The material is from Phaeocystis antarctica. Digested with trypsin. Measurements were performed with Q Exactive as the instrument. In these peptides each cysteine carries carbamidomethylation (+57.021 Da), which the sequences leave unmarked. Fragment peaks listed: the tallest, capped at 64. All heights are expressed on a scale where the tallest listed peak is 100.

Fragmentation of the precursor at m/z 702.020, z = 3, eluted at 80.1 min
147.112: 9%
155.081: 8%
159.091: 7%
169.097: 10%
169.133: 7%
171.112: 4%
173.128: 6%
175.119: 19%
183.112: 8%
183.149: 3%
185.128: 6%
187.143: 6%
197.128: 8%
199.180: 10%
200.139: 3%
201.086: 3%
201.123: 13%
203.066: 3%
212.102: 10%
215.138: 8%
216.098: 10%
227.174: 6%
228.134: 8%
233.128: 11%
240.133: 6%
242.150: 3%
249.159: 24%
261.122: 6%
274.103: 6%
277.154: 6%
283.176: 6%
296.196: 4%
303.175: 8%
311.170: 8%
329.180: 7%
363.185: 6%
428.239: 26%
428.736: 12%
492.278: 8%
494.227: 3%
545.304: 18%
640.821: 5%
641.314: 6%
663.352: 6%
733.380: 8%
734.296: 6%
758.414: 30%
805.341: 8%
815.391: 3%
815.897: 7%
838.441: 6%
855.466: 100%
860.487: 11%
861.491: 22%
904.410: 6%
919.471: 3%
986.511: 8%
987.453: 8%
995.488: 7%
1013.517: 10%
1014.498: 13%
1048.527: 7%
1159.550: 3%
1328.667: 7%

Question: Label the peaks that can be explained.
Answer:
  175.12 y1+
  545.30 y5+
  758.41 y8+
  855.47 y9+
  428.24 y9++
  986.51 y10+
  203.07 b2+
  274.10 b3+
  734.30 b7+
  805.34 b8+
  904.41 b9+
  838.44 y9-NH3+
  987.45 b10-H2O+
  212.10 int PGG
  311.17 int PGGV

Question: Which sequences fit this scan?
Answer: SDALM[Oxidation]AEAVTLMPGGVSSPVR, probability 0.99